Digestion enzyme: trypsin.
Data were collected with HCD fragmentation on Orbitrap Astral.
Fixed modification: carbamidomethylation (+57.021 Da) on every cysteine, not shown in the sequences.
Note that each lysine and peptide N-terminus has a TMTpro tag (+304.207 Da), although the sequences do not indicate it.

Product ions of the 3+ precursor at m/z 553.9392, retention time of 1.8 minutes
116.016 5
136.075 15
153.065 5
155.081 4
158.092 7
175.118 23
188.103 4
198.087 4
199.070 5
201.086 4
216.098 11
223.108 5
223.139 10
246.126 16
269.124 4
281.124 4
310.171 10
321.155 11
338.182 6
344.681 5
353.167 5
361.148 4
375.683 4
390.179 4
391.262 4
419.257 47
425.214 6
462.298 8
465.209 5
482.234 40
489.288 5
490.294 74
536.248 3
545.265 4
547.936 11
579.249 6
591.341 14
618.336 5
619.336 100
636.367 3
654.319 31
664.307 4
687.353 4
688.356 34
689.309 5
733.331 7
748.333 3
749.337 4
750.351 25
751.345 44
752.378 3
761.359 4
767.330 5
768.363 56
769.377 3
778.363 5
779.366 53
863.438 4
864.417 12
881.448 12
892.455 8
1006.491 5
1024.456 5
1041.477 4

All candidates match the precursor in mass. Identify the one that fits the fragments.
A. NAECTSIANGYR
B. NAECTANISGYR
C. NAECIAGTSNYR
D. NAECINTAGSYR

Candidate D: NAECINTAGSYR. Matching the b and y ions to the spectrum gives 8 for A, 9 for B, 10 for C and 14 for D.

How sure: 0.99
Peak assignments:
136.075  immonium Y
158.092  y1-NH3
175.118  y1
188.103  internal NT-CO
198.087  internal NT-H2O
201.086  internal AE
216.098  internal NT
321.155  y2-NH3
338.182  y2
375.683  y7-H2O 2+
391.262  a1
419.257  b1
425.214  y3
462.298  a2
465.209  y4-NH3
482.234  y4
490.294  b2
536.248  y5-NH3
547.936  prec-H2O 3+
591.341  a3
619.336  b3
654.319  y6
750.351  y7-H2O
761.359  b4-H2O
768.363  y7
779.366  b4
863.438  y8-H2O
864.417  y8-NH3
881.448  y8
892.455  b5
1006.491  b6
1024.456  y9-NH3
1041.477  y9